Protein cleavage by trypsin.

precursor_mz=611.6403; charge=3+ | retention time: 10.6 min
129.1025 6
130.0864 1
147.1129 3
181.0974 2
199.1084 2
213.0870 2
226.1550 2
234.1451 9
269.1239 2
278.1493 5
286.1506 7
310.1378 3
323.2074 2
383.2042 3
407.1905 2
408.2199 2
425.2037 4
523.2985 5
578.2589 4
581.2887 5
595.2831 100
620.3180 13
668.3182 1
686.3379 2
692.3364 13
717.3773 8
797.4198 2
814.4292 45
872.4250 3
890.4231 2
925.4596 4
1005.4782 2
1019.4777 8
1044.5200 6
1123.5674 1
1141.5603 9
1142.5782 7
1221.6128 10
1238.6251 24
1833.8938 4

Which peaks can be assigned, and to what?
| m/z | ion |
|---|---|
| 147.11 | y1 |
| 234.15 | y2 |
| 717.38 | y6 |
| 814.43 | y7 |
| 1044.52 | y9 |
| 1238.63 | y11 |
| 286.15 | b2 |
| 383.20 | b3 |
| 595.28 | b5 |
| 692.34 | b6 |
| 1019.48 | b9 |
| 129.10 | y1-H2O |
| 130.09 | y1-NH3 |
| 925.46 | y8-H2O |
| 1123.57 | y10-H2O |
| 668.32 | y12-H2O^2 |
| 269.12 | b2-NH3 |
| 578.26 | b5-NH3 |
| 872.43 | b8-H2O |
| 181.10 | PT-H2O internal |
| 199.11 | PT internal |
| 213.09 | PD internal |
| 226.16 | PK internal |
| 310.14 | PPD internal |
| 323.21 | PPK internal |
| 407.19 | PPDP internal |
| 425.20 | PPTE internal |
| 581.29 | PPKEE internal |

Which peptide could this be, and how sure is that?
1. REPPDPPTEPPKEESK [99%]

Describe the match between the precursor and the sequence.
The mass error is +2.1 ppm, as the calculated m/z is 611.6390.

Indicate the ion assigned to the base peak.
The m/z 595.2831 peak is b5, meaning the first 5 residues (REPPD), charge 1+.

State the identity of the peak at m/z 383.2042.
m/z 383.2042 represents b3, namely the first 3 residues (REP), charge 1+.